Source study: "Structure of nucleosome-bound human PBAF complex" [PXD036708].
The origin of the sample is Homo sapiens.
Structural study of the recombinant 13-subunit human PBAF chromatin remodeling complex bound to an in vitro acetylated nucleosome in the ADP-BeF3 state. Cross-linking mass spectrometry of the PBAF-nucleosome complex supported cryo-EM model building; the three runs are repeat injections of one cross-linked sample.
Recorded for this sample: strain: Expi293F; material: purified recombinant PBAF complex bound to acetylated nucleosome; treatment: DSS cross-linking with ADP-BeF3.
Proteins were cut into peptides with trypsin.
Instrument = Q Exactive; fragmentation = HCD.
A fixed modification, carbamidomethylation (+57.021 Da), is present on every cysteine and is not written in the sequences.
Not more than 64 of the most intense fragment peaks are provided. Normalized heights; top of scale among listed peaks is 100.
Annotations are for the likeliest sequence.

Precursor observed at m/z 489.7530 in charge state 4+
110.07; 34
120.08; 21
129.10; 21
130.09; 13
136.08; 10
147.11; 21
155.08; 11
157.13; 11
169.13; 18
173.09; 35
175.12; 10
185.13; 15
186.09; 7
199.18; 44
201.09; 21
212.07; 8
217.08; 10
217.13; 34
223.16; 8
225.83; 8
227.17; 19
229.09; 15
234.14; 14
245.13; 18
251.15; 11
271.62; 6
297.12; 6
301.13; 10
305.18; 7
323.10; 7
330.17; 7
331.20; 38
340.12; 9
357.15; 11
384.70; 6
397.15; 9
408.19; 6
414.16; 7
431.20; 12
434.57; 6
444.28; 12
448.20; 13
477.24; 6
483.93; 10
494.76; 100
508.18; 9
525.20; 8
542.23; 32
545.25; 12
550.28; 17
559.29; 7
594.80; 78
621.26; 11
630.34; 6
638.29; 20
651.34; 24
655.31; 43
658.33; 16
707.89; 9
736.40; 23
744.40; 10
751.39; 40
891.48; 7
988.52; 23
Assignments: 147.11 is y1 | 234.14 is y2 | 331.20 is y3 | 444.28 is y4 | 744.40 is y6 | 891.48 is y7 | 988.52 is y8 | 494.76 is y8(2+) | 559.29 is y9(2+) | 594.80 is y10(2+) | 651.34 is y11(2+) | 434.57 is y11(3+) | 707.89 is y12(2+) | 229.09 is b2 | 357.15 is b3 | 542.23 is b5 | 655.31 is b6 | 129.10 is y1-H2O | 130.09 is y1-NH3 | 550.28 is y9-H2O(2+) | 212.07 is b2-NH3 | 340.12 is b3-NH3 | 397.15 is b4-NH3 | 525.20 is b5-NH3 | 638.29 is b6-NH3 | 157.13 is IA-CO internal | 173.09 is AE-CO internal | 185.13 is IA internal | 186.09 is QG internal | 199.18 is LI-CO internal | 201.09 is AE internal | 217.13 is PF-CO internal | 223.16 is HL-CO internal | 227.17 is LI internal | 245.13 is PF internal | 251.15 is HL internal | 301.13 is YH internal | 408.19 is PFY internal | 448.20 is FYH internal | 545.25 is PFYH internal | 658.33 is PFYHL internal | 110.07 is immonium H | 120.08 is immonium F | 136.08 is immonium Y
Interpretation: NNQGQLIAEPFYHLPSK
Estimated confidence: firm
Modifications: none
Chemical formula: C89H134N24O26
Error: -3.7 ppm
Protein's organism: Homo sapiens
Residues the ladder does not order: G4-Q5, Y12-H13